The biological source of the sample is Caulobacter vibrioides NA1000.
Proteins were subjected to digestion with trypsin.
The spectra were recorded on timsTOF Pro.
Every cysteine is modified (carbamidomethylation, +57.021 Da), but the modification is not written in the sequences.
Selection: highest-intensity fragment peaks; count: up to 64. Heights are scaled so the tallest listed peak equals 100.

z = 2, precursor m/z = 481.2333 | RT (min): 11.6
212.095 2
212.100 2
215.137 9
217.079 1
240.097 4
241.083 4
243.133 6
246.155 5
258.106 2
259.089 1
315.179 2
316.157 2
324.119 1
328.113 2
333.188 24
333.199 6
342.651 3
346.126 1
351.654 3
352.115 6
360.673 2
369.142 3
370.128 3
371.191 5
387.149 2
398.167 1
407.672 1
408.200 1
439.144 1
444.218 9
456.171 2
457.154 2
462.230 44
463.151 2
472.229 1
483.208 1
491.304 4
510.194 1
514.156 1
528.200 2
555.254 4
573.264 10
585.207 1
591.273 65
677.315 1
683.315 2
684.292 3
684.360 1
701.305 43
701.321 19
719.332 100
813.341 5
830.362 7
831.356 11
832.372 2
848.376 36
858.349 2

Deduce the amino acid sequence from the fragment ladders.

The neutral mass of the precursor (m/z 481.2333, 2+) is 960.452 Da.

y-ion ladder, read starting at the C-terminus, from H2O plus a proton (19.018):
y2 246.155: +227.137 = a gap that could be A + R, or L/I + N, or Q + V
y3 333.188: +87.033 = S
y4 462.230: +129.042 = E
y5 591.273: +129.043 = E
y6 719.332: +128.059 = Q
y7 848.376: +129.044 = E
From the end of the y ladder to the whole peptide (MH+): 113.08 = L/I

b series | from N-terminus | start H+ (1.007):
b2 243.133: +242.126 = a gap that could be E + L/I, or K + N
b3 371.191: +128.058 = Q

The steps fix LEQEES[gap 227.137], where a mass stands for residues that they leave open. Leu and Ile weigh the same, so both are written L.

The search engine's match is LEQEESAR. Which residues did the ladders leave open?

AR accounts for the 227.137 gap (calc. 227.138).
Calculated mass 960.451 Da; observed 960.452 Da.

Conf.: very high
Peak labels: 215.137 [a2], 240.097 [internal-EQ-H2O], 243.133 [b2], 246.155 [y2], 258.106 [internal-EQ], 315.179 [y3-H2O], 316.157 [y3-NH3], 328.113 [internal-EES-H2O], 333.188 [y3], 346.126 [internal-EES], 351.654 [y6-NH3++], 369.142 [internal-EQE-H2O], 371.191 [b3], 387.149 [internal-EQE], 444.218 [y4-H2O], 462.230 [y4], 472.229 [prec-H2O++], 483.208 [b4-NH3], 573.264 [y5-H2O], 591.273 [y5], 701.321 [y6-H2O], 719.332 [y6], 830.362 [y7-H2O], 831.356 [y7-NH3], 848.376 [y7]